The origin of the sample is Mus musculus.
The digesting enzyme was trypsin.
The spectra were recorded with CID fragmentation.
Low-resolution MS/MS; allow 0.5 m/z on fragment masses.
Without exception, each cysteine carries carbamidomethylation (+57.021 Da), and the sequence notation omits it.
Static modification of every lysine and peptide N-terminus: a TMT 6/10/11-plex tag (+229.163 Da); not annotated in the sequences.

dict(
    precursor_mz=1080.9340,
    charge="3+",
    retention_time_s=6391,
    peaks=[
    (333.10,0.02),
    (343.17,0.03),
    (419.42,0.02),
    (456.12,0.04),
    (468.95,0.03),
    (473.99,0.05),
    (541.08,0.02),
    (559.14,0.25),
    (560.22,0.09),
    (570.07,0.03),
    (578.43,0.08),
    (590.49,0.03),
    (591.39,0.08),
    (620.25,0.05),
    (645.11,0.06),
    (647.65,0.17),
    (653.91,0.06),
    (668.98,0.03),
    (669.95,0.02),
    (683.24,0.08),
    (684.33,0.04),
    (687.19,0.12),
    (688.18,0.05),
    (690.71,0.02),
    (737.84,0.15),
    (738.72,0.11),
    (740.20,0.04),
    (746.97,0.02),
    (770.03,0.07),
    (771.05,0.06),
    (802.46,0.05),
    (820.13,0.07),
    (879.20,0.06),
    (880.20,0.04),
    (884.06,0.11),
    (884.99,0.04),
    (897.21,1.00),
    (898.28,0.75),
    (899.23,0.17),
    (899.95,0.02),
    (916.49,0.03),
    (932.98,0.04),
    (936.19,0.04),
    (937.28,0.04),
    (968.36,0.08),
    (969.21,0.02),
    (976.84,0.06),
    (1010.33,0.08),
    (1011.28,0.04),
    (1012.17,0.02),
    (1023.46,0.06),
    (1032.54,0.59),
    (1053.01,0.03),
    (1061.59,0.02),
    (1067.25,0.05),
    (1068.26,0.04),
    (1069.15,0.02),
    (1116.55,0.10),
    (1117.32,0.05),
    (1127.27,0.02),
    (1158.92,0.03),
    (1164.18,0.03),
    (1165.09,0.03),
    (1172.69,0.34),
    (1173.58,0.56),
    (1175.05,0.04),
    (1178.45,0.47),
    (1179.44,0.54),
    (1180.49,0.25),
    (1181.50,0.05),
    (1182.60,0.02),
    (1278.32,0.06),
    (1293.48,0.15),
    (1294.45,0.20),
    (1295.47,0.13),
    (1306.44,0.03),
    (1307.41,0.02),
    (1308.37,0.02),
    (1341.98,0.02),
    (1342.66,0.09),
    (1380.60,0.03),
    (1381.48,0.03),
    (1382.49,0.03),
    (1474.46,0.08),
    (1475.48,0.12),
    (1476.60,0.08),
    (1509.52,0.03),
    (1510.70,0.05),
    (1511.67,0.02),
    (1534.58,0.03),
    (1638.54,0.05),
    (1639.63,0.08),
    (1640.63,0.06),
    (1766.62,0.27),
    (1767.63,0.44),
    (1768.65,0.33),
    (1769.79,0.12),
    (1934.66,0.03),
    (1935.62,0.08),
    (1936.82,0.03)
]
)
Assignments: 333.10 (y3+ +GTR), 559.14 (y5+ +PE), 687.19 (y6+ +Q), 897.21 (y8+ +PI), 1010.33 (y9+ +L), 1178.45 (y11+ +PA), 1306.44 (y12+ +Q), 737.84 (y14++ +PA), 343.17 (b1+ +I), 456.12 (b2+ +I), 570.07 (b3+ +N), 683.24 (b4+ +L), 740.20 (b5+ +G), 1293.48 (b10+), 647.65 (b10++), 1380.60 (b11+ +S), 1766.62 (b14+ +EEQ), 884.06 (b14++), 1032.54 (b17++ +PAQ), 1116.55 (b19++ +PA), 1172.69 (b20++ +L), 879.20 (y8-H2O+), 560.22 (y5+ iso1), 684.33 (b4+ iso1), 688.18 (y6+ iso1), 1011.28 (y9+ iso1), 1307.41 (y12+ iso1)
Leading candidate: IINLGPVMLISEEQPAQPALPIQPEGTR
Certainty: 0.99
Other possibilities: none
Modified residues: only the fixed ones
Molecular formula: C142[13C]4H243N36[15N]O43S
Precursor mass error: +0.3 ppm
Bond coverage: 15 of 27
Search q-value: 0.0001
Source protein: Type 2 phosphatidylinositol 4,5-bisphosphate 4-phosphatase (Pip4p2, Q9CZX7)
Protein's organism: Mus musculus
Observed mass: 3239.780 Da
Stretches of unproven order: P6-I10, E12-Q14, P15-A16, P18-A19, P21-I22, P24-E25, G26-R28